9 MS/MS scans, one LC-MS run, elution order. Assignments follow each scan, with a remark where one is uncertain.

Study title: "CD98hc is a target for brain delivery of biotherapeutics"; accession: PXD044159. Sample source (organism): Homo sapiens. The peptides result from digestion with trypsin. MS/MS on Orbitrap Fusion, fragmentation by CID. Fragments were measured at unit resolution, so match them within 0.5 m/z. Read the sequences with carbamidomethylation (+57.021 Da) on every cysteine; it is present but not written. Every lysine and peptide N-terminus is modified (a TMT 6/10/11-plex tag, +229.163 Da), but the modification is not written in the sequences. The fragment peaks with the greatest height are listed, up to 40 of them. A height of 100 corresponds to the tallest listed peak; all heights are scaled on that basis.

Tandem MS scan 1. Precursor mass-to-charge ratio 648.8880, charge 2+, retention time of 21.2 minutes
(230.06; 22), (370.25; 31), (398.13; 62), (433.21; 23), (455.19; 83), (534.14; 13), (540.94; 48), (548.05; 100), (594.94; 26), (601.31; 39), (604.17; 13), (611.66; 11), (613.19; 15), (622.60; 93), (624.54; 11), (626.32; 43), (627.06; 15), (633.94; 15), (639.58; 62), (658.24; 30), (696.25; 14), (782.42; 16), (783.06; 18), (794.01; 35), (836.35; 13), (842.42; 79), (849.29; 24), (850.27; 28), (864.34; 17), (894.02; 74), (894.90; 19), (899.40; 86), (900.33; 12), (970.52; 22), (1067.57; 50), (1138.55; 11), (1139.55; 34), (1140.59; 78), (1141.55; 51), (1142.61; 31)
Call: PAGPSGPAGK (99%)
Mass error: +0.9 ppm
From protein: Collagen alpha-2(I) chain (COL1A2, P08123)
Cleavage: one end was not made by the enzyme
Ion assignments: y2 = 433.21, y4 = 601.31, y5 = 658.24, y7 = 842.42, y8 = 899.40, y9 = 970.52, b2 = 398.13, b3 = 455.19, b6 = 696.25, b8 = 864.34, b4-H2O = 534.14, a2 = 370.25, precursor-H2O++ = 639.58, y8 iso1 = 900.33

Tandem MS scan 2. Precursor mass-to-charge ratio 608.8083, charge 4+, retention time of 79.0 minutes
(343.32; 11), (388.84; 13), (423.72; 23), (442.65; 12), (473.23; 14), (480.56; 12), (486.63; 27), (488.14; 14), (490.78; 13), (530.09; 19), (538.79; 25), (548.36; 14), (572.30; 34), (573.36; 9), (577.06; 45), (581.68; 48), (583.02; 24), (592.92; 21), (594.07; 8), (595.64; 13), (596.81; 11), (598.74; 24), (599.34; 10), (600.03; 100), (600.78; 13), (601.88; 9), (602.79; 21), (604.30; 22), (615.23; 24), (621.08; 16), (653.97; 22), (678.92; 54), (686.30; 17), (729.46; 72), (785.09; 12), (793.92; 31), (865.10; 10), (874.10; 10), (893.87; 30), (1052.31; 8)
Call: TAGINCETCTDGFFRPK (99%)
Mass error: +0.5 ppm
From protein: Laminin subunit alpha-2 (LAMA2, P24043)
Cleavage: one end was not made by the enzyme
Ion assignments: y2 = 473.23, y4++ = 388.84, y6++ = 490.78, y7++ = 548.36, y8++ = 598.74, y9++ = 678.92, y10++ = 729.46, y10+++ = 486.63, y11++ = 793.92, y12++ = 874.10, y12+++ = 583.02, y13+++ = 621.08, b4 = 572.30, b5 = 686.30, b8++ = 538.79, precursor-H2O++++ = 604.30, b4 iso1 = 573.36

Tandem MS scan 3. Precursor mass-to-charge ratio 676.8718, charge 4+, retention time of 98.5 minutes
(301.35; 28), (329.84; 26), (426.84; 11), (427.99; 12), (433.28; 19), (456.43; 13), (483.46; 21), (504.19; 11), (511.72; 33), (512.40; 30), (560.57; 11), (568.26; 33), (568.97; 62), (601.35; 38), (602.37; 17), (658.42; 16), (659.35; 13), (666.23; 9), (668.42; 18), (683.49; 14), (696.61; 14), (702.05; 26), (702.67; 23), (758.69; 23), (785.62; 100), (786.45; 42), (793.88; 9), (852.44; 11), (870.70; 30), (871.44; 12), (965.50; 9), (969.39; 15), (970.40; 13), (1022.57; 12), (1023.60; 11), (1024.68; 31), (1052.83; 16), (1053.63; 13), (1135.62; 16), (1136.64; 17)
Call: GPLGP[Oxidation]AGGIGLP[Oxidation]GQSGSEGPVGPAGK (20%); or GP[Oxidation]LGPAGGIGLP[Oxidation]GQSGSEGPVGPAGK (20%)
The peaks do not settle the modification site.
Ion assignments, taking the likeliest candidate: y2 = 433.28, y3 = 504.19, y4 = 601.35, y4++ = 301.35, y5 = 658.42, y5++ = 329.84, y7++ = 427.99, y8++ = 456.43, y15++ = 785.62, y17++ = 870.70, b8 = 852.44, b9 = 965.50, b9++ = 483.46, b10 = 1022.57, b10++ = 511.72, b11 = 1135.62, b22++ = 1052.83, b24++ = 1136.64, y4 iso1 = 602.37

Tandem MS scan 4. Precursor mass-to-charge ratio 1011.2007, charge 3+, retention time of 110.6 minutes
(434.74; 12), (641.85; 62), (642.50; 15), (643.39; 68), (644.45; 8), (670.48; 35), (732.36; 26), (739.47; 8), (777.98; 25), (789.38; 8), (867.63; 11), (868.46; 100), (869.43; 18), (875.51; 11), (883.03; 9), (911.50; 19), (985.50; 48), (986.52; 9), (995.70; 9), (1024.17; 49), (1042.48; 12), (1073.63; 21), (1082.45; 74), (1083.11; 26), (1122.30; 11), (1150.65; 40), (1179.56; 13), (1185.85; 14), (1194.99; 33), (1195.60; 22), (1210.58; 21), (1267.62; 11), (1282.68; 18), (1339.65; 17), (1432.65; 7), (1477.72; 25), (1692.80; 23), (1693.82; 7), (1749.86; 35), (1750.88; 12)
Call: GSDGSVGPVGPAGPIGSAGPP[Oxidation]GFPGAP[Oxidation]GPK (35%)
Ion assignments: y4 = 643.39, y7 = 868.46, y7++ = 434.74, y11 = 1282.68, y11++ = 641.85, y12 = 1339.65, y12++ = 670.48, y15++ = 777.98, y17++ = 883.03, y18++ = 911.50, y20++ = 995.70, y21++ = 1024.17, y24++ = 1150.65, b6 = 732.36, b7 = 789.38, b9 = 985.50, b10 = 1042.48, b12 = 1210.58, b13 = 1267.62, b15 = 1477.72, b15++ = 739.47, b18 = 1692.80, b19 = 1749.86, b19++ = 875.51, b23++ = 1082.45, b26++ = 1194.99, y22++ or b23-H2O++ = 1073.63, y23++ or b24-H2O++ = 1122.30, y4 iso1 = 644.45, y7 iso1 = 869.43, b9 iso1 = 986.52, b18 iso1 = 1693.82, b19 iso1 = 1750.88

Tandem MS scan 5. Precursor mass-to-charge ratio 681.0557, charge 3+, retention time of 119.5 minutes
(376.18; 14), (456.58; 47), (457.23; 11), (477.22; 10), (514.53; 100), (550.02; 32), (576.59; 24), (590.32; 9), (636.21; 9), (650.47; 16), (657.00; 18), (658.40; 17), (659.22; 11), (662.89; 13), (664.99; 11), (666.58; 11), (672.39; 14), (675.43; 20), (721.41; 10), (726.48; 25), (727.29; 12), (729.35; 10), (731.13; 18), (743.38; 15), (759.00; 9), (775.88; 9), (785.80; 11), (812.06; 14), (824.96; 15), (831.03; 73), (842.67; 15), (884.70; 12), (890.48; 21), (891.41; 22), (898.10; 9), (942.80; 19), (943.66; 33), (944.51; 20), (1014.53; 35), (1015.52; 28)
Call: QIEETLAHFH[Oxidation]LTK (75%)
Ion assignments: y1 = 376.18, y2 = 477.22, y3 = 590.32, y4 = 743.38, y5 = 890.48, y6++ = 514.53, y7++ = 550.02, y9++ = 657.00, y10++ = 721.41, y11++ = 785.80, y12++ = 842.67, b4 = 729.35, b6 = 943.66, b7 = 1014.53, b8++ = 576.59, b10++ or y4-NH3 = 726.48, b6 iso1 = 944.51, b7 iso1 = 1015.52

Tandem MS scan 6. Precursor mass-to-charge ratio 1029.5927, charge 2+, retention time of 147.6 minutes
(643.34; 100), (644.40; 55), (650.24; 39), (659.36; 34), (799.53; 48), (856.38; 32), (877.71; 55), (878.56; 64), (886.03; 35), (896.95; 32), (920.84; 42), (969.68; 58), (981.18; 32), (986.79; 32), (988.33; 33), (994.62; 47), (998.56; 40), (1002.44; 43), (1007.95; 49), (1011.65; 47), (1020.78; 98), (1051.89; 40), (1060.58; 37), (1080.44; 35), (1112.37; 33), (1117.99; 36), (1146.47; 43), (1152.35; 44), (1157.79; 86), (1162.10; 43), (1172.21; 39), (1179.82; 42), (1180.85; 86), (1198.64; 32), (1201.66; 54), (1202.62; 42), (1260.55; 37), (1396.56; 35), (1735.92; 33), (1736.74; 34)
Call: not identified

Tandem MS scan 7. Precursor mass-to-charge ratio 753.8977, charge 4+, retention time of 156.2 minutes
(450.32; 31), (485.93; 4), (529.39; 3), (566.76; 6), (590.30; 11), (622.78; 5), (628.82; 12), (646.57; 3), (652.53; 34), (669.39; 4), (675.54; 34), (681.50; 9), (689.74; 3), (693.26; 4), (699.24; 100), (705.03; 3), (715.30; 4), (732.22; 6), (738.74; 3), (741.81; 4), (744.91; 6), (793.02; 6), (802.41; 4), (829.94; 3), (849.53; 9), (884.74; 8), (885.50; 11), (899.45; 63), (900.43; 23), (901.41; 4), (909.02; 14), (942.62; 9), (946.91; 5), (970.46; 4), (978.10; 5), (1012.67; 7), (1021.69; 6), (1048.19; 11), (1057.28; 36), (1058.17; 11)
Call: TLSELMSQTGHLGLAN[Deamidated]ASAPSGEQLLR picked at isotope +1 (85%)
From protein: Laminin subunit alpha-5 (LAMA5, O15230)
Ion assignments: y4 = 529.39, y6 = 715.30, y7 = 802.41, y8 = 899.45, y8++ = 450.32, y9 = 970.46, y9++ = 485.93, y19++ = 946.91, b13++ = 793.02, b14++ = 849.53, b16++ = 942.62, b17++ = 978.10, b18++ = 1021.69, b19++ = 1057.28, b19-H2O++ = 1048.19, y8 iso1 = 900.43

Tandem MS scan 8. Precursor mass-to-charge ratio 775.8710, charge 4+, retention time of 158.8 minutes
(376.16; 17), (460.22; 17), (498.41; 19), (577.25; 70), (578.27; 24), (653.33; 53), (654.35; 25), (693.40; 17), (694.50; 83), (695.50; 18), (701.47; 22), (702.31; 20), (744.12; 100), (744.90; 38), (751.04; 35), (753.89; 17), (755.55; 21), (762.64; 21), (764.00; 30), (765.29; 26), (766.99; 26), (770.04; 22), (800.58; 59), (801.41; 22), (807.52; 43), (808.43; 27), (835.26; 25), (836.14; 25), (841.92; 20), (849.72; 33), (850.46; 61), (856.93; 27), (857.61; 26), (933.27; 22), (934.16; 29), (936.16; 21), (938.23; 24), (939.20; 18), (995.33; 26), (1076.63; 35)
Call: YLFPGECQYVLVQDYCGSNPGTFR picked at isotope +1 (90%)
From protein: von Willebrand factor (VWF, P04275)
Ion assignments: y5 = 577.25, y8 = 835.26, y9 = 995.33, y9++ = 498.41, y12++ = 701.47, y13++ = 751.04, y15++ = 856.93, b3 = 653.33, b9++ = 694.50, b11++ = 800.58, b12++ = 849.72, y14++ or b5 = 807.52, y5 iso1 = 578.27, b3 iso1 = 654.35

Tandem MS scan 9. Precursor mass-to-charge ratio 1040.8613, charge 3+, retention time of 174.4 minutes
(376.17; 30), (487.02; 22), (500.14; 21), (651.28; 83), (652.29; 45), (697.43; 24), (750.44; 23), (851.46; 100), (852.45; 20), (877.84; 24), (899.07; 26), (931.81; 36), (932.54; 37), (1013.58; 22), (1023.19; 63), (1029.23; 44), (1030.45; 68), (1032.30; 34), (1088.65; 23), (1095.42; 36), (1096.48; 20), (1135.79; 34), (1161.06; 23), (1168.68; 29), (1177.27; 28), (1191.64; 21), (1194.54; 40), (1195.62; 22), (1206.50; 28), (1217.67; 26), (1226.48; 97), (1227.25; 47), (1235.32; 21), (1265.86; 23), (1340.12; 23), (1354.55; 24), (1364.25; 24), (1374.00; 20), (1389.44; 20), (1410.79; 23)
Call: ANQQFLVYCEIDGSGNGWTVFQK picked at isotope +1 (80%)
Ion assignments: y1 = 376.17, y3 = 651.28, y4 = 750.44, y5 = 851.46, y9 = 1265.86, y17++ = 1095.42, b7 = 1030.45, b20++ = 1235.32, y8-NH3 = 1191.64, b16++ or b7-NH3 = 1013.58, y3 iso1 = 652.29, y5 iso1 = 852.45